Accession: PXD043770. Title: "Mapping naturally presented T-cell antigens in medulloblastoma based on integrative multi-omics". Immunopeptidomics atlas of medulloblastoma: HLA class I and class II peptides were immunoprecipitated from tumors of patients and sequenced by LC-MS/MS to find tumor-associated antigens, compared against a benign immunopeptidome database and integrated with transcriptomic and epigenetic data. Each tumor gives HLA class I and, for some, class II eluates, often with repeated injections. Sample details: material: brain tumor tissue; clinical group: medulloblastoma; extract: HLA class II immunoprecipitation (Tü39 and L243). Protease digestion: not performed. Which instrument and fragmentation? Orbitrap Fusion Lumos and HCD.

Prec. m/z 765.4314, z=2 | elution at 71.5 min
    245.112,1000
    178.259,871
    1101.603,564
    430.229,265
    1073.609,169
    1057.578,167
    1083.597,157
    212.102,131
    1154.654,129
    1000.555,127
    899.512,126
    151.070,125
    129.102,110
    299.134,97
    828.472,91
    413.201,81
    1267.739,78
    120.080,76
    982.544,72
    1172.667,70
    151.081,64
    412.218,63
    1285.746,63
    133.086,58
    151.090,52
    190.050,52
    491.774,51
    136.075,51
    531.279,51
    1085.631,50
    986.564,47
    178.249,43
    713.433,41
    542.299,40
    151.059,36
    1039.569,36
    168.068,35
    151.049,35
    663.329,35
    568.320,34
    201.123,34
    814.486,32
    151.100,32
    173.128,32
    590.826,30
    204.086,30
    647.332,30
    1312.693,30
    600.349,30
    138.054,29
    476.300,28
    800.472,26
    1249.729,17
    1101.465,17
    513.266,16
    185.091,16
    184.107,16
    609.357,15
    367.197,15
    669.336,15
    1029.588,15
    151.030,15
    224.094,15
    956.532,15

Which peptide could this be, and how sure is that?
LKTWALTTAVSIPE (confident)

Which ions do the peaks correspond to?
245.112  y2
600.349  b5
713.433  b6
814.486  b7
986.564  b9
1085.631  b10
1154.654  b11-H2O
1172.667  b11
1267.739  b12-H2O
1285.746  b12